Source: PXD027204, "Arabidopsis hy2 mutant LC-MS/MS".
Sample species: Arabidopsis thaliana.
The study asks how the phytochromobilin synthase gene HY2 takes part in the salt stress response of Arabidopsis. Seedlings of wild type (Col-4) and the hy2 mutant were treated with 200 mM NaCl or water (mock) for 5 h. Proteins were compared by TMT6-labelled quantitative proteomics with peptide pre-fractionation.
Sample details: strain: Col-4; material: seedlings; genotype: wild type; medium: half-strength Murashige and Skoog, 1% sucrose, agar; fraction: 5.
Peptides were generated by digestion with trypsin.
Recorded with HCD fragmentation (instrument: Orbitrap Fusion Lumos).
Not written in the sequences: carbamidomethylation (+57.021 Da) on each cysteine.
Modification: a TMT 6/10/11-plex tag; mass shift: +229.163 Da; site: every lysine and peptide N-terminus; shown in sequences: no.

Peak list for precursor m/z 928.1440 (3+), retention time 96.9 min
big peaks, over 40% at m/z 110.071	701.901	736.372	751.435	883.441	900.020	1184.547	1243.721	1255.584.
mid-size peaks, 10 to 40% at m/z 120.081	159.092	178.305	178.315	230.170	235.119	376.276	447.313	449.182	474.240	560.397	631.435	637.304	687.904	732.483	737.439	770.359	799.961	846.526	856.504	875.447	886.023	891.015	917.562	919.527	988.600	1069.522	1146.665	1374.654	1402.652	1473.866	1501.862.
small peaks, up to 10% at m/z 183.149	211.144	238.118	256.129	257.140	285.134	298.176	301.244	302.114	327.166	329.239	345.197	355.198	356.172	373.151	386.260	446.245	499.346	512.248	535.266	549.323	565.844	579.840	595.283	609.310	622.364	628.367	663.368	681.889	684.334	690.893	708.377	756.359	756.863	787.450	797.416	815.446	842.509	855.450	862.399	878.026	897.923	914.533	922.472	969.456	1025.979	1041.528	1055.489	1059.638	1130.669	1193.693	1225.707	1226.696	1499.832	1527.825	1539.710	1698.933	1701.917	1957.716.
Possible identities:
1) DEYVFWDAFHPSAAANTAIAK	99%
Mods: only the fixed ones | Calculated mass: 2781.4168 Da | Precursor mass error: -2.4 ppm | Explained intensity: 60% | Backbone bonds with an ion: 20 of 20 | Residues whose order the peaks leave open: none
Annotated peaks: 110.071 immonium H; 120.081 immonium F; 159.092 immonium W; 230.170 cleaved tag; 235.119 int(HP); 238.118 int(PSA-H2O); 256.129 int(PSA); 257.140 int(FH-CO); 285.134 int(FH); 302.114 int(WD); 327.166 int(PSAA); 345.197 b1; 356.172 int(AFH); 373.151 int(WDA); 376.276 y1; 446.245 a2; 447.313 y2; 449.182 int(FWD); 474.240 b2; 512.248 int(PSAAAN); 560.397 y3; 609.310 a3; 622.364 y11²⁺; 631.435 y4; 637.304 b3; 681.889 y12-H2O²⁺; 690.893 y12²⁺; 708.377 a4; 732.483 y5; 736.372 b4; 770.359 b10²⁺; 846.526 y6; 855.450 a5; 862.399 b12²⁺; 883.441 b5; 897.923 b13²⁺; 917.562 y7; 922.472 precursor-NH3³⁺; 988.600 y8; 1025.979 b16²⁺; 1041.528 a6; 1059.638 y9; 1069.522 b6; 1146.665 y10; 1184.547 b7; 1225.707 y11-H2O; 1226.696 y11-NH3; 1243.721 y11; 1255.584 b8; 1374.654 a9; 1402.652 b9; 1539.710 b10